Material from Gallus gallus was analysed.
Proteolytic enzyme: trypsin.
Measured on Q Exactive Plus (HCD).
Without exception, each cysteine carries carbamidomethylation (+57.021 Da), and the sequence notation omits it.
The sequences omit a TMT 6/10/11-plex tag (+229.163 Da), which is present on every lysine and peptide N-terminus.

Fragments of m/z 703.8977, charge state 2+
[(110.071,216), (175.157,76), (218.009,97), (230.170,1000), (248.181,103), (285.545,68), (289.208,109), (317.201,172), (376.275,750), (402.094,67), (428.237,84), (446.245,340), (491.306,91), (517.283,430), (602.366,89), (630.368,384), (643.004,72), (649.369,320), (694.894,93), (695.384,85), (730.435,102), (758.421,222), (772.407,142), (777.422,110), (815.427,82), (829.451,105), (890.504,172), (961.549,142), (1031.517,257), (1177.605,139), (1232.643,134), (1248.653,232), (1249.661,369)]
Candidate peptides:
#1 SEALQGTDK | 99%
Elemental formula: C54[13C]8H105N13[15N]2O21 | Theoretical neutral mass: 1405.7819 Da | Mass error: -0.7 ppm | Explained intensity: 71% | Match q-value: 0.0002 | From protein: Histone-lysine N-methyltransferase 2D (KMT2D, A0A8V0ZTY1) | Position in protein: 2895-2903 | Measured neutral mass: 1405.781 Da | Order taken from the database: G6-T7
Interpreted peaks: 230.17 (whole tag), 289.21 (a1+), 317.20 (b1+), 376.28 (y1+), 428.24 (b2-H2O+), 446.25 (b2+), 491.31 (y2+), 517.28 (b3+), 602.37 (a4+), 630.37 (b4+), 649.37 (y4+), 694.89 (precursor-H2O++), 695.38 (precursor-NH3++), 758.42 (b5+), 777.42 (y5+), 890.50 (y6+), 961.55 (y7+), 1031.52 (b8+)